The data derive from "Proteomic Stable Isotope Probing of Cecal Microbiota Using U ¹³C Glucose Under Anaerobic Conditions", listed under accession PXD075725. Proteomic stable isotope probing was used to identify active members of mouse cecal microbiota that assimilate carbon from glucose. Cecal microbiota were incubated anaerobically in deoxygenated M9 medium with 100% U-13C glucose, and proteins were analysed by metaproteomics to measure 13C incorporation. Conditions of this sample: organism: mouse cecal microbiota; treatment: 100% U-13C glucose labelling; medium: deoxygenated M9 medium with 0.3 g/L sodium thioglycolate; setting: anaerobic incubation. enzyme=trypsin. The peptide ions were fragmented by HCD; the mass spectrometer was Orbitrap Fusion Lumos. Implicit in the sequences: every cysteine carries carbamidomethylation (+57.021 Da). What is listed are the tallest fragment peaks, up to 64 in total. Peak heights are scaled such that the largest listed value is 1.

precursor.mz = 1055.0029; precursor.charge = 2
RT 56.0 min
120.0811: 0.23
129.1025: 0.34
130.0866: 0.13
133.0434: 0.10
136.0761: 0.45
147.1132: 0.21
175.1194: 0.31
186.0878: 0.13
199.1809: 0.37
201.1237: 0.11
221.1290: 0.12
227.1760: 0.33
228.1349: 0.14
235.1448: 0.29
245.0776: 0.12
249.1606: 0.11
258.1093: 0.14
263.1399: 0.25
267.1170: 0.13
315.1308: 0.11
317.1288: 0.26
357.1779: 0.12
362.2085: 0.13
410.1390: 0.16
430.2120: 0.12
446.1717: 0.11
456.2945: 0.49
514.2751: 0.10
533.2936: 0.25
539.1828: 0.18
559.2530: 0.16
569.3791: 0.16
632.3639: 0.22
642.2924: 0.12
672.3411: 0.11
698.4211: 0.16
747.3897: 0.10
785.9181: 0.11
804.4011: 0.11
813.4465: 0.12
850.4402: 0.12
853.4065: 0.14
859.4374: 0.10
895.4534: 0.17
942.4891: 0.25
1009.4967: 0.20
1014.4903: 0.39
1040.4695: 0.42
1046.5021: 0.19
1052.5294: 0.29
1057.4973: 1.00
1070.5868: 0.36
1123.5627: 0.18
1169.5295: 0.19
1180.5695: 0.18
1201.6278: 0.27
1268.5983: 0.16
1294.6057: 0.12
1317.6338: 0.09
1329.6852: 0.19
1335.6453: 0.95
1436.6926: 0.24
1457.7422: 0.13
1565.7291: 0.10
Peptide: MYDELQQMKEDELPAIR
Confidence: 99%
Other contenders: -
Mods: none
Formula: C90H145N23O31S2
Calculated monoisotopic mass: 2107.9918 Da
Mass error: -0.3 ppm
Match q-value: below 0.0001
Matched peaks: Imm-Y (136.0761), y1+ (175.1194), a2+ (267.1170), b3+ (410.1390), y4+ (456.2945), b4+ (539.1828), y5+ (569.3791), y6+ (698.4211), y13++ (785.9181), y7+ (813.4465), y14++ (850.4402), y8+ (942.4891), parent-NH3++ (1046.5021), y9+ (1070.5868), y10+ (1201.6278), y11+ (1329.6852), y12+ (1457.7422)